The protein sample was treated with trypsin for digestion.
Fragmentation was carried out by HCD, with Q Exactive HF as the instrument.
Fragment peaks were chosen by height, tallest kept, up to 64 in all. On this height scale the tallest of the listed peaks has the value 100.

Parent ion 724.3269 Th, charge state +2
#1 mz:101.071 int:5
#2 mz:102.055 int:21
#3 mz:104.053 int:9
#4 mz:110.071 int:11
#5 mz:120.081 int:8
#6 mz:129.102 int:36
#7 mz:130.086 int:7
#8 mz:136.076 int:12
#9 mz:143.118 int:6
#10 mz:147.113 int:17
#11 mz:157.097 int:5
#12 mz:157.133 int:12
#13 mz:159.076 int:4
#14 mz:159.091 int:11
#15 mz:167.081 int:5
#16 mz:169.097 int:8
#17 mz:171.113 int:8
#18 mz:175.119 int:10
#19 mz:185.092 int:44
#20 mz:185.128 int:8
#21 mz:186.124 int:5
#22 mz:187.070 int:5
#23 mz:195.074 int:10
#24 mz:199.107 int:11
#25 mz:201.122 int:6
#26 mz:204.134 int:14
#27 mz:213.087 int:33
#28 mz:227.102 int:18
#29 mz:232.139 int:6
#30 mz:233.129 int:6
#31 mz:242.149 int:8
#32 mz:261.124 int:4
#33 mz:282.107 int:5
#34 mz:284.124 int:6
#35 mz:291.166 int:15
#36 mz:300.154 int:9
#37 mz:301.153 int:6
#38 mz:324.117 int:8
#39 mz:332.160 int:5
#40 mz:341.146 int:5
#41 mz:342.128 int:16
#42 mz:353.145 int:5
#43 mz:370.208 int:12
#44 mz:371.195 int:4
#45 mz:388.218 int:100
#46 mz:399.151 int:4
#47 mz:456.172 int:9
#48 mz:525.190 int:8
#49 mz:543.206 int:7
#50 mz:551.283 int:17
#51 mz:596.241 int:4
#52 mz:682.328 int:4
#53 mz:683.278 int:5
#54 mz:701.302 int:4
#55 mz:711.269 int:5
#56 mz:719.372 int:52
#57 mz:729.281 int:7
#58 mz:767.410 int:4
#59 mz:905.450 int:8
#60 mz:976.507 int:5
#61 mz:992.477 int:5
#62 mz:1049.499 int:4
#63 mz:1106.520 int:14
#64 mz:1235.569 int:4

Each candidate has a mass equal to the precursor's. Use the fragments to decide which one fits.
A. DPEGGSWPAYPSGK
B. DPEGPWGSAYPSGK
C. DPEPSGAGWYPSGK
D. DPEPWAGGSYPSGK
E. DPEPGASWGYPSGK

DPEGGSWPAYPSGK, choice A. b and y ions with a match: 17 for A, 11 for B, 9 for C, 9 for D and 9 for E.

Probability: 0.99
Assignments: {"102.055": "imm. E", "129.102": "y(1)-18", "130.086": "y(1)-17", "136.076": "imm. Y", "147.113": "y(1)", "159.076": "int(EG-28)", "159.091": "imm. W", "169.097": "int(PA)", "185.092": "a(2)", "186.124": "y(2)-18", "187.070": "int(EG)", "195.074": "b(2)-18", "199.107": "int(PE-28)", "204.134": "y(2)", "213.087": "b(2)", "227.102": "int(PE)", "233.129": "int(YP-28)", "261.124": "int(YP)", "284.124": "int(PEG)", "291.166": "y(3)", "324.117": "b(3)-18", "332.160": "int(PAY)", "341.146": "int(PEGG)", "342.128": "b(3)", "370.208": "y(4)-18", "371.195": "y(4)-17", "388.218": "y(4)", "399.151": "b(4)", "456.172": "b(5)", "525.190": "b(6)-18", "543.206": "b(6)", "551.283": "y(5)", "711.269": "b(7)-18", "719.372": "y(7)", "729.281": "b(7)", "905.450": "y(8)", "992.477": "y(9)", "1049.499": "y(10)", "1106.520": "y(11)", "1235.569": "y(12)"}